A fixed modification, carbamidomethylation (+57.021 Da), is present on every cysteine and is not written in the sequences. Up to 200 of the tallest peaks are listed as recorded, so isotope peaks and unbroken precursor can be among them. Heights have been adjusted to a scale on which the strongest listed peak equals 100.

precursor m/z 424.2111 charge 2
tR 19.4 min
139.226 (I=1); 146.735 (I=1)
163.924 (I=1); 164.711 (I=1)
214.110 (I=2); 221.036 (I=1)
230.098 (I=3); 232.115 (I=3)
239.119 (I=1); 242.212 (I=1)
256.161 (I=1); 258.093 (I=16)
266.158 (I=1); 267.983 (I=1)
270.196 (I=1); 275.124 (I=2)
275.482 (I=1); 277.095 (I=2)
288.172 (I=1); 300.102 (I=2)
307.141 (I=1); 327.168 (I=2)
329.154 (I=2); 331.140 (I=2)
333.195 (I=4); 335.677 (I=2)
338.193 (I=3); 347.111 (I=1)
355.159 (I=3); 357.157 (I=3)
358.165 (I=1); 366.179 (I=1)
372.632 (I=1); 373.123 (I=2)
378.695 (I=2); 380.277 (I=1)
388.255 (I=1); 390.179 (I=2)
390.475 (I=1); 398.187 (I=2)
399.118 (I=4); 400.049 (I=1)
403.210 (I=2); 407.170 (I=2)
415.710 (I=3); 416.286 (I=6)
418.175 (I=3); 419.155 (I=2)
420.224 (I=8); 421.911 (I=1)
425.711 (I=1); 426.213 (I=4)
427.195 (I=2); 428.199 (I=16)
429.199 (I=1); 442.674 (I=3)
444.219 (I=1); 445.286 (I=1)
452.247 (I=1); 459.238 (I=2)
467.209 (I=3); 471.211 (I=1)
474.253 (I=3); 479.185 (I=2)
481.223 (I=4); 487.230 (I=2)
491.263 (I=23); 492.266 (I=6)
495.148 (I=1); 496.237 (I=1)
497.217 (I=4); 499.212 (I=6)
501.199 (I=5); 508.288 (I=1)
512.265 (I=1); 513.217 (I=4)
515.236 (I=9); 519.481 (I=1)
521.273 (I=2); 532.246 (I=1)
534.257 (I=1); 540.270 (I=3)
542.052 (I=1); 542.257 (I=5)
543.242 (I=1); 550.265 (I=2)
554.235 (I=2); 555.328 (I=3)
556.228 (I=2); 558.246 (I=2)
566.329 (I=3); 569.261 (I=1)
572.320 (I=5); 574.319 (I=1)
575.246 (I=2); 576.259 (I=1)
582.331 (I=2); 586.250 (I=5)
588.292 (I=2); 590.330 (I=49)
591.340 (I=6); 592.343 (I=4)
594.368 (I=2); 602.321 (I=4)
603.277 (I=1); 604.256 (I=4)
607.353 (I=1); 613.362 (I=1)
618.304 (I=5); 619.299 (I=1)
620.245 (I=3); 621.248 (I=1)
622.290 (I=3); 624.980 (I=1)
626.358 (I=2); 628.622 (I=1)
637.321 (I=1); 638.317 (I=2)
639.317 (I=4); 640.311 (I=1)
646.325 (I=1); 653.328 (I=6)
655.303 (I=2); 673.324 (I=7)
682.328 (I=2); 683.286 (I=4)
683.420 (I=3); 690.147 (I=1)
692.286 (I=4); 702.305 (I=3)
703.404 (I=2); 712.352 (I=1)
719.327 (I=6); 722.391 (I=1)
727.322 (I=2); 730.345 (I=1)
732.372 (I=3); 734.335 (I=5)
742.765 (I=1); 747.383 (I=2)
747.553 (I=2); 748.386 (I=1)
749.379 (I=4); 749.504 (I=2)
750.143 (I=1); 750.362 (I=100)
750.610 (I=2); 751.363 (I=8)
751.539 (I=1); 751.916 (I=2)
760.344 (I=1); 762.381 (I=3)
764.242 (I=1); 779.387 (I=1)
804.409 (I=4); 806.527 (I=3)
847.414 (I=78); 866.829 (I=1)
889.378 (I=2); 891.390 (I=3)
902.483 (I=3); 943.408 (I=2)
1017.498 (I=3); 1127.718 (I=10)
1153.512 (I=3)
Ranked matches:
1. CPLGLCK | less likely
Neutral mass: 846.408 Da
Assigned peaks: precursor (847.414), y_5 (590.330), b_2 (258.093), b_4 (428.199), y_3 (420.224), a_2 (230.098), y_4-H2O (459.238), y_6-NH3++ (335.677), b_4 isotope (429.199), y_2 (307.141)

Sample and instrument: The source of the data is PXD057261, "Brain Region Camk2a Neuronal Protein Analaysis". Taxon: Mus musculus. Experimental condition: extract: BONCAT-labelled protein enrichment (DBCO beads). Protease: trypsin. Spectrometer: timsTOF Pro.